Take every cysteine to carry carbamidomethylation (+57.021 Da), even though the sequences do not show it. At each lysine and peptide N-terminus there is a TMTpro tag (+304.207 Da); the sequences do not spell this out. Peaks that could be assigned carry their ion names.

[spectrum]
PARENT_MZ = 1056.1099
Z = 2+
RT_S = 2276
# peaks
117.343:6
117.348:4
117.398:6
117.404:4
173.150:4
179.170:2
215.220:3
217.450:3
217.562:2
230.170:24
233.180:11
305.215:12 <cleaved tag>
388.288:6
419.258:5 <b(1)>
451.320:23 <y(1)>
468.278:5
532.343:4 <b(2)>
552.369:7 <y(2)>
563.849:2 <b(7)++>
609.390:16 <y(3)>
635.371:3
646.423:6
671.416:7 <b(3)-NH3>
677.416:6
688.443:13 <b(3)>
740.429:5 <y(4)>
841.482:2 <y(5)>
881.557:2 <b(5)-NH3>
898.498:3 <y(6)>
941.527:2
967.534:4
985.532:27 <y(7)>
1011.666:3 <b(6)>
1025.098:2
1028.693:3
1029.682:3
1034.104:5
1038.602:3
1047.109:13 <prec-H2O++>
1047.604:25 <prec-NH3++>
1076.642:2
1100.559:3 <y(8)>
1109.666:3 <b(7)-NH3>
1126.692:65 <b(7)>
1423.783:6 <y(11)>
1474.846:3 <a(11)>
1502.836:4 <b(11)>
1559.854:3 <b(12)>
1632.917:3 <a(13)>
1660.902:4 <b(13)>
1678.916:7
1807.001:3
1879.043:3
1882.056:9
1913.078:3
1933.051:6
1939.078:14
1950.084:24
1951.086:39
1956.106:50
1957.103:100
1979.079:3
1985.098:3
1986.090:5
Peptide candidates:
1. NLRPLLDSGTMGTK [almost certain]
Mods: only the fixed ones
Calculated mass: 2110.2066 Da
Precursor error: -0.6 ppm
Share of listed intensity explained: 41%
Bond coverage: 11 of 13
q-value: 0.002
Protein match: Ubiquitin-like modifier-activating enzyme 6 (UBA6, A0AVT1)
Taxon: Homo sapiens
Measured neutral mass: 2110.205 Da
Cleavage: one end was not made by the enzyme

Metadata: Origin (species): Homo sapiens. Conditions of this sample: material: cells; health: childhood B cell precursor acute lymphoblastic leukemia; extract: soluble protein after heat treatment; fraction: 56. Proteolytic enzyme: trypsin. Peptides were fragmented with HCD and the spectra were recorded on Q Exactive HF.